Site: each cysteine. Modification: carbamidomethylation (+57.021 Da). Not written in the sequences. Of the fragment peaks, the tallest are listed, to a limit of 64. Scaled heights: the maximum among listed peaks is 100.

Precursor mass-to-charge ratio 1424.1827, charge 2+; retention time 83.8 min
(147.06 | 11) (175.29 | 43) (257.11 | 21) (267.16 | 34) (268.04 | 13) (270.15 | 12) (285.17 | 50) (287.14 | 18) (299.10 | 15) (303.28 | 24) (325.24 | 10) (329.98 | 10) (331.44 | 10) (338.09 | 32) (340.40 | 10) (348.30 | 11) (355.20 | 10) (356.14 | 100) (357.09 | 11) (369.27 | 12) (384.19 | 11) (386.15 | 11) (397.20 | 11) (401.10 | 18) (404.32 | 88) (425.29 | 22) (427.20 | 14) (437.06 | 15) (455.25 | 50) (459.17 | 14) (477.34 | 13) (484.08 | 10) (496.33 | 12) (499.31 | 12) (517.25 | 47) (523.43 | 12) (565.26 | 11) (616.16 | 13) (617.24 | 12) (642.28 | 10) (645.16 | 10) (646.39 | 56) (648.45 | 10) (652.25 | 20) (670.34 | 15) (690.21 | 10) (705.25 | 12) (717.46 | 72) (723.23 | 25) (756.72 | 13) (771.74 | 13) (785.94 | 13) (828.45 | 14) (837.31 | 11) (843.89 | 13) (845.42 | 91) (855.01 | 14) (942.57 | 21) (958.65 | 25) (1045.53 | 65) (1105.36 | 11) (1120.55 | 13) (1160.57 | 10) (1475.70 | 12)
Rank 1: [Acetyl]-ELAVQSANSTNSQSDLDSIQAEITQR [90%]
Modified residues: acetylation on the N-terminus | Monoisotopic mass: 2846.3530 Da | Precursor error: -0.8 ppm | Explained intensity: 69% | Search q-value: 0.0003 | Order not fixed by the main ion series: E1-L2, Q5-S6, A7-S9, T10-Q13, S14-L16
Peaks accounted for:
175.29 y1
303.28 y2
404.32 y3
517.25 y4
646.39 y5
717.46 y6
845.42 y7
958.65 y8
1045.53 y9
1160.57 y10
1475.70 y13
285.17 b2
356.14 b3
455.25 b4
670.34 b6
942.57 b9
386.15 y3-H2O
499.31 y4-H2O
828.45 y7-NH3
267.16 b2-H2O
338.09 b3-H2O
565.26 b5-H2O
652.25 b6-H2O
723.23 b7-H2O
257.11 a2
427.20 a4
642.28 a6
357.09 b3 iso1

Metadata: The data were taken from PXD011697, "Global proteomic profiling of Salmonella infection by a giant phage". Sample species: Salmonella phage SPN3US. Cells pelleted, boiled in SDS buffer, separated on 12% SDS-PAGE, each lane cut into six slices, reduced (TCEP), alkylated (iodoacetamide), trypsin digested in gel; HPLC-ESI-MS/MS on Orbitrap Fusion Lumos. Conditions of this sample: material: cells; medium: M9CA medium with glucose. Proteolytic enzyme: trypsin. The measurements were made on Orbitrap Fusion Lumos. Fragment masses are of low resolution, good to about 0.5 m/z.